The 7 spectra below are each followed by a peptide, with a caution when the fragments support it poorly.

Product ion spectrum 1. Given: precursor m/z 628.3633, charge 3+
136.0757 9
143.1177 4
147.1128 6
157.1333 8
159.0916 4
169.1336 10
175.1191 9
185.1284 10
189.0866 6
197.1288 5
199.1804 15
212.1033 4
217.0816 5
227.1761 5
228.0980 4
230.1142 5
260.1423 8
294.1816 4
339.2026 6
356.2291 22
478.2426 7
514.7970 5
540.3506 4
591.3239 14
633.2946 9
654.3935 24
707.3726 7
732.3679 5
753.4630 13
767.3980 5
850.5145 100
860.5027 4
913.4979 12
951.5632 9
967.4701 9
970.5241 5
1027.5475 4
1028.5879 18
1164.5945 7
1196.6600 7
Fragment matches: 147.11 y1 +K, 654.39 y6, 753.46 y7 +V, 850.51 y8 +P, 951.56 y9 +T, 1196.66 y12 +TGS, 185.13 b2 +IA, 356.23 b3 +K[+43.0058], 540.35 b5 +IA, 339.20 b3-NH3, 157.13 a2, 169.13 int. PV-CO, 189.09 int. ST, 197.13 int. PV, 199.18 int. IL-CO, 227.18 int. IL, 478.24 int. PVGSH, 591.32 int. PVGSHI
Possible sequences:
1. IAK[+43.0058]IAFTGSTPVGSHILK, 85%
2. something else, 15%
Molecular formula: C86H143N23O24 | Residues the ladder does not order: I1-A2, I4-A5, T7-S9, G13-L17

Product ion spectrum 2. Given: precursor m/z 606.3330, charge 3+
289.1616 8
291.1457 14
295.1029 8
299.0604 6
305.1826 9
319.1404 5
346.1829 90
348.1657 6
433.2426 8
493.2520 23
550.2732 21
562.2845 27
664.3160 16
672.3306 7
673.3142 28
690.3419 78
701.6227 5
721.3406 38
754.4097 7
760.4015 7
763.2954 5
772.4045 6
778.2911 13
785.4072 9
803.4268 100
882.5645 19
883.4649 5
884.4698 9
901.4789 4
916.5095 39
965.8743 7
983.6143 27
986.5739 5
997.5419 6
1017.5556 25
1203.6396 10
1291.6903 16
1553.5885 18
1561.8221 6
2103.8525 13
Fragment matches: 305.18 y3 +GTK, 433.24 y4 +Q, 562.28 y5 +E, 690.34 y6 +Q, 803.43 y7 +L, 916.51 y8 +L, 1017.56 y9 +T, 1203.64 y10 +W, 901.48 b7, 672.33 y6-H2O, 673.31 y6-NH3, 883.46 b7-H2O, 997.54 b8-NH3
Possible sequences:
1. VLETK[+43.0058]WTLLQEQGTK, 60%
2. [+43.0058]-VLETKWTLLQEQGTK, 25%
3. something else, 15%
The fragments leave the site open.
Protein's organism: Homo sapiens

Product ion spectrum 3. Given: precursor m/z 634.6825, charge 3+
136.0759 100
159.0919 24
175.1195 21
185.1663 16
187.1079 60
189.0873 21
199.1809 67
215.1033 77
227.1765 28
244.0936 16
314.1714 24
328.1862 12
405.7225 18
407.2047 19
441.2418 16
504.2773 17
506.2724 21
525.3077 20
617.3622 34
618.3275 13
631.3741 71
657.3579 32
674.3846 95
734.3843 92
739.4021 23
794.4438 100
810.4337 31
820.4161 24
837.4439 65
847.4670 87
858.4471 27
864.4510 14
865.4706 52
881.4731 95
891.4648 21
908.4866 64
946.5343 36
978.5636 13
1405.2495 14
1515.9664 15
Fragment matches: 504.28 y4, 617.36 y5 +L, 674.38 y6 +G, 837.44 y7 +Y, 908.49 y8 +A, 227.18 b2 +II, 739.40 b7, 810.43 b8 +A, 881.47 b9 +A, 657.36 y6-NH3, 820.42 y7-NH3, 891.46 y8-NH3, 864.45 b9-NH3, 199.18 a2, 244.09 int. NE, 525.31 int. PTAAAL, 136.08 imm(Y)
Possible sequences:
1. IINEPTAAALAYGLDK[+43.0058]AK, 65%
2. IINEPTAAALAYGLDKAK[+43.0058], 25%
The fragments leave the site open.
Protein's organism: Pseudomonas aeruginosa

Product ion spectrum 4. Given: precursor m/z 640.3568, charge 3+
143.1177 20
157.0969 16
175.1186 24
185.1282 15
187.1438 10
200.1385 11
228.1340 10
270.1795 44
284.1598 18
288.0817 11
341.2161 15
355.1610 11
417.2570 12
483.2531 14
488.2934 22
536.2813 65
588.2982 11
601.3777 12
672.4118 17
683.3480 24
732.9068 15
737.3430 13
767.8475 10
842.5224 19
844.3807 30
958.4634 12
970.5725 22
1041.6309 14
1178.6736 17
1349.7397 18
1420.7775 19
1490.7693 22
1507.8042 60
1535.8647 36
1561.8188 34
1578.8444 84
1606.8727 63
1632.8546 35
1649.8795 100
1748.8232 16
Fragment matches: 175.12 y1 +R, 417.26 y3 +AK[+43.0058], 488.29 y4 +A, 601.38 y5 +L, 672.41 y6 +A, 842.52 y8 +GL, 970.57 y9 +Q, 1178.67 y11 +HA, 1349.74 y13 +GN, 1420.78 y14 +A, 1507.80 y15 +S, 1578.84 y16 +A, 1649.88 y17 +A, 157.10 b2 +GV, 270.18 b3 +I, 341.22 b4 +A, 1490.77 y15-NH3, 1561.82 y16-NH3, 1632.85 y17-NH3, 185.13 int. IA
Possible sequences:
1. GVIAASAGNHAQGLALAAK[+43.0058]R, 85%
2. something else, 15%
Molecular formula: C81H139N29O25 | Residues the ladder does not order: G1-V2, G8-N9, H10-A11, G13-L14, A18-K19

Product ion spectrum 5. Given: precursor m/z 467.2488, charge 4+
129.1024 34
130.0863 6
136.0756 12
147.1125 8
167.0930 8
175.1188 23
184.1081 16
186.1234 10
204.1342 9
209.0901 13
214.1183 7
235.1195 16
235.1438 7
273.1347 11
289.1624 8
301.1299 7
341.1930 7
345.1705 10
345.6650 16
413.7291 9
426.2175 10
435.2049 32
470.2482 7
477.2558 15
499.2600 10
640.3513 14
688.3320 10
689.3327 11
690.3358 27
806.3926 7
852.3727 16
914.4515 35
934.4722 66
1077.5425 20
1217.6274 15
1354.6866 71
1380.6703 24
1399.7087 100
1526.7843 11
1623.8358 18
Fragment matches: 147.11 y1 +K, 204.13 y2 +G, 341.19 y3 +H, 806.39 y7, 1077.54 y10 +GTI, 1526.78 y14, 1623.84 y15 +P, 477.26 b4, 129.10 y1-H2O, 130.09 y1-NH3, 186.12 y2-H2O
Possible sequences:
1. NKPHVNVGTIGH[+57.0215]VDHGK, 25%
2. NKPHVNVGTIGHVD[+57.0215]HGK, 15%
3. something else, 60%
The fragments leave the site open.

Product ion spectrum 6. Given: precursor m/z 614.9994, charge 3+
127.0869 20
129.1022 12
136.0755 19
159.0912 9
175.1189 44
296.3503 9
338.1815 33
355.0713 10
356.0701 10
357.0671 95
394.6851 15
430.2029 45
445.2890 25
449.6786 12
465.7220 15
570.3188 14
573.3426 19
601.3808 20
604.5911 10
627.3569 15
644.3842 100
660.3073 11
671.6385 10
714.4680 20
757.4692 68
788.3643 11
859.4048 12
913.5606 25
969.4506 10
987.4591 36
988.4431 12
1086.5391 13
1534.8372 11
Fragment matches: 175.12 y1 +R, 445.29 y3 +VK[+43.0058], 573.34 y4 +Q, 644.38 y5 +A, 757.47 y6 +L, 913.56 y8 +GV, 660.31 b7, 788.36 b8 +Q, 859.40 b9 +A, 987.46 b11 +AG, 1086.54 b12 +V, 627.36 y5-NH3, 969.45 b11-H2O
Possible sequences:
1. IGVM[+15.9949]GGEQAAGVLAQVK[+43.0058]R, 90%
Molecular formula: C77H135N25O25S | Residues the ladder does not order: I1-E7, V16-K17

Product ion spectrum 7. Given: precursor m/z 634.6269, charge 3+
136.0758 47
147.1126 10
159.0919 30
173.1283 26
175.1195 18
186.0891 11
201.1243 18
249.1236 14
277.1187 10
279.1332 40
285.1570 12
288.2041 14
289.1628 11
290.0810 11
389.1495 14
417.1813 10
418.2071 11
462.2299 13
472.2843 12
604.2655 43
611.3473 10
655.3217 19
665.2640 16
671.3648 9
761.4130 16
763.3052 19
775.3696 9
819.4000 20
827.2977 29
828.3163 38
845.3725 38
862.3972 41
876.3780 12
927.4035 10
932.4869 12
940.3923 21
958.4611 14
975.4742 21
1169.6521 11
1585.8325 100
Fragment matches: 175.12 y1 +R, 289.16 y3 +GG, 418.21 y4 +E, 775.37 y6 +K[+100.0160]E, 862.40 y7 +S, 975.47 y8 +L, 277.12 b2 +FE, 665.26 b5 +C[+57.0215]EV, 828.32 b6 +Y, 927.40 b7 +V, 845.37 y7-NH3, 958.46 y8-NH3, 249.12 a2, 389.15 int. C[+57.0215]EV, 136.08 imm(Y)
Possible sequences:
1. FEC[+57.0215]EVYVLSK[+100.0160]EEGGR, 90%
Molecular formula: C82H124N20O30S | Protein's organism: Pseudomonas aeruginosa | Residues the ladder does not order: F1-E2, C3-V5, K10-E11

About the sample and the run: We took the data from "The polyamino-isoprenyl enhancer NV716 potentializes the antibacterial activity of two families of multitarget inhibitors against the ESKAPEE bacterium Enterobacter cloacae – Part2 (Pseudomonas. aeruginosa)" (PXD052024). Biological source: Pseudomonas aeruginosa BWHPSA046. Target proteins of the cyclophostin/cyclipostin analog inhibitor probe CyC32yne were captured from a total lysate of Pseudomonas aeruginosa PAO1 by click-chemistry activity-based protein profiling. Probe-treated lysate was compared with a DMSO control lysate by label-free proteomics. For digestion, trypsin was used. The instrument was Q Exactive Plus. Where isotope peaks gave a fragment's charge, it was converted to its singly charged m/z.